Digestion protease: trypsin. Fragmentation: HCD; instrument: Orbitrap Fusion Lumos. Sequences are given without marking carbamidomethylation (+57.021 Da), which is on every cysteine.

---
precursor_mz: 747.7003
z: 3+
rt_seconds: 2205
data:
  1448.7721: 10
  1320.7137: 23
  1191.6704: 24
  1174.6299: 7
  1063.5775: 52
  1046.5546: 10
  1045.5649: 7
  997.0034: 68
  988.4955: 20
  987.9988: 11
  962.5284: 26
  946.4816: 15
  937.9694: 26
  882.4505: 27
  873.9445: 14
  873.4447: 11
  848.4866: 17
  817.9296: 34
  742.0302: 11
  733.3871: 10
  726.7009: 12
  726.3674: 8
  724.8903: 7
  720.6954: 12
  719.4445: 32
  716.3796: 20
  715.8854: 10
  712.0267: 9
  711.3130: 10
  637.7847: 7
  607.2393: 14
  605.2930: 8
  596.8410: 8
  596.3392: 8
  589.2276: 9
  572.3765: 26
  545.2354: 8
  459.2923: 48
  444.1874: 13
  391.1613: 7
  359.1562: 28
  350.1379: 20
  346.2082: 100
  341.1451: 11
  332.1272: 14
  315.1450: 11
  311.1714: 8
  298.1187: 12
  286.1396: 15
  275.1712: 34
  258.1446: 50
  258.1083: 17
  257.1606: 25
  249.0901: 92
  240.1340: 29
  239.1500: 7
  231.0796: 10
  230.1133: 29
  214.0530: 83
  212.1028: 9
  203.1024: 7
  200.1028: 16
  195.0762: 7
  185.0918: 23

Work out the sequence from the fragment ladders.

Neutral precursor mass: 2240.079 Da, from m/z 747.7003 at charge 3+.

Reading the y ions from the C-terminus, with water plus a proton (19.018) as the start:
y2 275.1712: +256.1534 = a gap (could be K + Q, in either order)
y3 346.2082: +71.0370 = A
y4 459.2923: +113.0841 = L/I
y5 572.3765: +113.0842 = L/I
y6 719.4445: +147.0680 = F
y7 848.4866: +129.0421 = E
y8 962.5284: +114.0418 = N
y9 1063.5775: +101.0491 = T
y10 1191.6704: +128.0929 = K
y11 1320.7137: +129.0433 = E
y12 1448.7721: +128.0584 = Q
What remains between the final y ion and the whole peptide (MH+)? 792.31 = a gap, left open

Take a proton (1.007) as the start and read the b series from the N-terminus:
b2 249.0901: +248.0828 = a gap (could be M(+15.99) + T, in either order)
b3 350.1379: +101.0478 = T
b5 607.2393: +257.1014 = a gap (could be A + W, or C(+57.02) + P, or E + Q, in either order)

From b 607.2393, y 1448.7721 and the neutral mass: 186.08 = W

Putting the steps together: <gap 248.0828>T<gap 257.1014>WQEKTNEFLLA<gap 256.1534>. This is not a full sequence. Each L may be isoleucine.

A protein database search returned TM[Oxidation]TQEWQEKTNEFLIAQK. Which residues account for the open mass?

TM[Oxidation] accounts for the 248.0828 gap (calc. 248.083).
QE accounts for the 257.1014 gap (calc. 257.101).
QK accounts for the 256.1534 gap (calc. 256.154).
Whole peptide: calculated 2240.078 Da, measured 2240.079.

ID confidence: very high, 99%
Peaks accounted for:
185.0918 → b(2)-CH4SO
200.1028 → int(AQ)
212.1028 → int(TQ-H2O)
230.1133 → int(TQ)
231.0796 → b(2)-H2O
249.0901 → b(2)
257.1606 → y(2)-H2O
258.1083 → int(QE)
258.1446 → y(2)-NH3
275.1712 → y(2)
286.1396 → b(3)-CH4SO
315.1450 → int(WQ)
332.1272 → b(3)-H2O
341.1451 → int(TQE-H2O)
346.2082 → y(3)
350.1379 → b(3)
359.1562 → int(TQE)
391.1613 → int(NEF)
444.1874 → int(QEW)
459.2923 → y(4)
545.2354 → int(TQEW)
572.3765 → y(5)
589.2276 → b(5)-H2O
596.3392 → y(10)++
596.8410 → y(10)++ isotope
607.2393 → b(5)
715.8854 → y(12)-H2O++
716.3796 → y(12)-NH3++
719.4445 → y(6)
724.8903 → y(12)++
726.3674 → parent-CH4SO+++
726.7009 → parent-CH4SO+++ isotope
742.0302 → parent-NH3+++
817.9296 → y(13)++
848.4866 → y(7)
873.4447 → y(14)-H2O++
873.9445 → y(14)-NH3++
882.4505 → y(14)++
937.9694 → y(15)-NH3++
946.4816 → y(15)++
962.5284 → y(8)
987.9988 → y(16)-H2O++
988.4955 → y(16)-NH3++
997.0034 → y(16)++
1045.5649 → y(9)-H2O
1046.5546 → y(9)-NH3
1063.5775 → y(9)
1191.6704 → y(10)
1320.7137 → y(11)
1448.7721 → y(12)